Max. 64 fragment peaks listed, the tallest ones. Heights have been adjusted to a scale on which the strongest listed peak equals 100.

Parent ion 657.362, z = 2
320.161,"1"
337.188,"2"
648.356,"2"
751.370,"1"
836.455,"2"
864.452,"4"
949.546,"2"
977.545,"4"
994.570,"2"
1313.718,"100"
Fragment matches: 337.188 y2 | 994.570 y9 | 751.370 b7 | 864.452 b8 | 977.545 b9 | 320.161 y2-NH3 | 949.546 a9 | 648.356 p-H2O++ | 1313.718 p
Call: RYGVTSSLIW[+3.9949]K 40%
Observed mass: 1312.709 Da

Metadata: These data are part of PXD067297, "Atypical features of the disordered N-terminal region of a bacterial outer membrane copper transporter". Sample from Caulobacter vibrioides NA1000. Experimental condition: strain: NA1000; medium: PYE. The proteins were cleaved with trypsin. Source instrument: timsTOF Pro.